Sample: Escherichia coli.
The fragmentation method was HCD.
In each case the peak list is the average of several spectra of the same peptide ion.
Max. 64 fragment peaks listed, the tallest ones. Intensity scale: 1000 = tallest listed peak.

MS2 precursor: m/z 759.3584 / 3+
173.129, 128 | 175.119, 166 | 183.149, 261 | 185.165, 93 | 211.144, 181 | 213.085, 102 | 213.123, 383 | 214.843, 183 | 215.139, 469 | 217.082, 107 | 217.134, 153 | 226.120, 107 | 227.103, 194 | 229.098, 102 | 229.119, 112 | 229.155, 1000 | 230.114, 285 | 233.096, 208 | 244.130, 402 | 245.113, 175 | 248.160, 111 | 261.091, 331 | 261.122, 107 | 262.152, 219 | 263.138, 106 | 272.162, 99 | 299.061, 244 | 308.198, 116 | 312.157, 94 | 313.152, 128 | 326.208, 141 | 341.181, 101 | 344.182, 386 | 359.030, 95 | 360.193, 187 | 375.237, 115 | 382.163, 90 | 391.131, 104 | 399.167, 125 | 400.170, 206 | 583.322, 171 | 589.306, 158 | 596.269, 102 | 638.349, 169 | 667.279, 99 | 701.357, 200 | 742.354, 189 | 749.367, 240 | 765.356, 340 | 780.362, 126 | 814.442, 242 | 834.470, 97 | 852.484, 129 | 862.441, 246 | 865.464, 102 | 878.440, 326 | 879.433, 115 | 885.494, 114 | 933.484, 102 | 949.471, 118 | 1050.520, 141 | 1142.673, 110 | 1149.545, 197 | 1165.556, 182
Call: MEFTTGLMSLDTALNEM[+15.9949]LSR - 98%
Elemental formula: C95H158N24O34S3; Monoisotopic mass: 2275.0534 Da; Backbone bonds with an ion: 11 of 19; Species: Escherichia coli; Order not shown by the fragments: M1-E2, F3-G6, M8-L10, N15-M17
Marked peaks:
173.129, 128 (?) | 175.119, 166 (y1) | 183.149, 261 (?) | 185.165, 93 (?) | 211.144, 181 (?) | 213.085, 102 (?) | 213.123, 383 (?) | 214.843, 183 (?) | 215.139, 469 (?) | 217.082, 107 (?) | 217.134, 153 (?) | 226.120, 107 (?) | 227.103, 194 (?) | 229.098, 102 (?) | 229.119, 112 (?) | 229.155, 1000 (?) | 230.114, 285 (?) | 233.096, 208 (a2) | 244.130, 402 (?) | 245.113, 175 (?) | 248.160, 111 (?) | 261.091, 331 (b2) | 261.122, 107 (?) | 262.152, 219 (y2) | 263.138, 106 (?) | 272.162, 99 (?) | 299.061, 244 (?) | 308.198, 116 (?) | 312.157, 94 (?) | 313.152, 128 (?) | 326.208, 141 (?) | 341.181, 101 (?) | 344.182, 386 (?) | 359.030, 95 (?) | 360.193, 187 (?) | 375.237, 115 (y3) | 382.163, 90 (?) | 391.131, 104 (?) | 399.167, 125 (?) | 400.170, 206 (?) | 583.322, 171 (?) | 589.306, 158 (?) | 596.269, 102 (?) | 638.349, 169 (?) | 667.279, 99 (b6) | 701.357, 200 (y6-CH4SO) | 742.354, 189 (?) | 749.367, 240 (?) | 765.356, 340 (y6) | 780.362, 126 (b7) | 814.442, 242 (y7-CH4SO) | 834.470, 97 (?) | 852.484, 129 (?) | 862.441, 246 (?) | 865.464, 102 (?) | 878.440, 326 (y7) | 879.433, 115 (y7 iso1) | 885.494, 114 (?) | 933.484, 102 (?) | 949.471, 118 (y8) | 1050.520, 141 (y9) | 1142.673, 110 (?) | 1149.545, 197 (?) | 1165.556, 182 (y10)